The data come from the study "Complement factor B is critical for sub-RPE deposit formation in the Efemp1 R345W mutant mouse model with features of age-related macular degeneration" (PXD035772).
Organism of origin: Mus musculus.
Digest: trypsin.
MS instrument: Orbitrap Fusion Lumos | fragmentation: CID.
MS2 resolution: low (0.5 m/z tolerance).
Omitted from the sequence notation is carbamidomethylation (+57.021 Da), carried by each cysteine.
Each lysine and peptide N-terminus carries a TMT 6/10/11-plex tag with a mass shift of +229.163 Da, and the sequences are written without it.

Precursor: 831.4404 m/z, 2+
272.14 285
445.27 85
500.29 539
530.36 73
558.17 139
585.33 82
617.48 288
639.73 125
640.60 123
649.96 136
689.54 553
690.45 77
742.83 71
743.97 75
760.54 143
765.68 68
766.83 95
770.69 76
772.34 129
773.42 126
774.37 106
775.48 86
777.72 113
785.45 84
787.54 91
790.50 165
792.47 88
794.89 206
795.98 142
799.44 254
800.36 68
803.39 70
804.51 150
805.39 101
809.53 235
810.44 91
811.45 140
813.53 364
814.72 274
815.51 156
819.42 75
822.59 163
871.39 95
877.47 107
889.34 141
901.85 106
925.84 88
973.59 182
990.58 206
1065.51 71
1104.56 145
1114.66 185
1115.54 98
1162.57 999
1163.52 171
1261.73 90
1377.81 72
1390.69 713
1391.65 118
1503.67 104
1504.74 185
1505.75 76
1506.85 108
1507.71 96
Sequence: GGTLMTVTGDVEPR
Chance of being right: 99%
Runners-up: -
PTMs: only the fixed ones | Chemical formula: C67[13C]4H121N18[15N]O24S | Theoretical neutral mass: 1660.8657 Da | Bonds covered: 9 of 13 | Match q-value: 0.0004 | From protein: Cleavage stimulation factor subunit 2 (Cstf2, Q8BIQ5) | Species: Mus musculus | Residues whose order the peaks leave open: G1-T3, G9-D10, P13-R14
Fragment matches:
y2: 272.14
b3: 445.27
y4: 500.29
a4: 530.36
b5: 689.54
b5 M+1: 690.45
b6-H2O: 772.34
y7: 773.42
b6: 790.50
p-H2O 2+: 822.59
y9: 973.59
b8: 990.58
y10: 1104.56
b10: 1162.57
b10 M+1: 1163.52
b11: 1261.73
b12: 1390.69
b12 M+1: 1391.65